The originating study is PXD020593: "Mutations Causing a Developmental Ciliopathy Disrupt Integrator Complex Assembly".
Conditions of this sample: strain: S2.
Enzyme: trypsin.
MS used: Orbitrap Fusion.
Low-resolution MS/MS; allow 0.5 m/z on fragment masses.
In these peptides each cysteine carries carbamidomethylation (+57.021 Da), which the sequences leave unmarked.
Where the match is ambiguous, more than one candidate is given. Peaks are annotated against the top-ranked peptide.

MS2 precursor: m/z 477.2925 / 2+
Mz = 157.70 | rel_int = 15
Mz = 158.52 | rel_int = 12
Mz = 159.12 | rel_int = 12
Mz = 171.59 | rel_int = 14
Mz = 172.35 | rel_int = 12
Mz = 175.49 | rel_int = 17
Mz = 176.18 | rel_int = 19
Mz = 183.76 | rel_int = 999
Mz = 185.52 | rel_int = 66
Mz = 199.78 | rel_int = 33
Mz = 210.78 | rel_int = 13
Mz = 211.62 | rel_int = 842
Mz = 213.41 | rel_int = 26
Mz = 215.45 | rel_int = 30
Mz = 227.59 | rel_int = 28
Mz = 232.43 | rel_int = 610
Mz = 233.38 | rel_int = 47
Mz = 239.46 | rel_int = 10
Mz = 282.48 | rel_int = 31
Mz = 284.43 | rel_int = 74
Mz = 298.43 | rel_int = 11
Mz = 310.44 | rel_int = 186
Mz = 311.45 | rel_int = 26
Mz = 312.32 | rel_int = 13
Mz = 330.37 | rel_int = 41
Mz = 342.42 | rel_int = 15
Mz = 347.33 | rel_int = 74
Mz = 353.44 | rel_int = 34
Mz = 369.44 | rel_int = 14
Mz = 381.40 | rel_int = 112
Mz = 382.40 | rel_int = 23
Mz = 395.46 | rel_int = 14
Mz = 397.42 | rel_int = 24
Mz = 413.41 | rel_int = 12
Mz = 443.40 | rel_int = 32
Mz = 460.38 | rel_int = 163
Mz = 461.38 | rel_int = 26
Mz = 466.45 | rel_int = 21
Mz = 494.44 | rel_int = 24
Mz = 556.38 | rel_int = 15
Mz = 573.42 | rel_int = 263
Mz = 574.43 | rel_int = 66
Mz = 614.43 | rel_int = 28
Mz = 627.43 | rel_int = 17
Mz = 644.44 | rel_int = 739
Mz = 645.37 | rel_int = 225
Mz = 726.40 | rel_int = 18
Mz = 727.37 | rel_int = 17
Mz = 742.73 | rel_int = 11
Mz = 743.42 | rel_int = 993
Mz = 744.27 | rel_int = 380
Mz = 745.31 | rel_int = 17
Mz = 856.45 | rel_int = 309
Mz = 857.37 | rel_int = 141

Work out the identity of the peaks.
232.43 y2 +GR | 347.33 y3 +D | 460.38 y4 +L | 573.42 y5 +L | 644.44 y6 +A | 743.42 y7 +V | 856.45 y8 +L | 310.44 b3 +PLV | 381.40 b4 +A | 494.44 b5 +L | 330.37 y3-NH3 | 443.40 y4-NH3 | 282.48 a3 | 353.44 a4 | 466.45 a5 | 382.40 b4 M+1 | 461.38 y4 M+1 | 574.43 y5 M+1 | 645.37 y6 M+1 | 744.27 y7 M+1 | 857.37 y8 M+1

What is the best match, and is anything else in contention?
PLVALLDGR (fairly high)

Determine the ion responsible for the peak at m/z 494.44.
The identity of the m/z 494.44 peak is b5: the first 5 residues (PLVAL), charge 1+.

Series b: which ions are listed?
b3, b4 and b5.

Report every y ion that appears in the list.
y2, y3, y4, y5, y6, y7 and y8.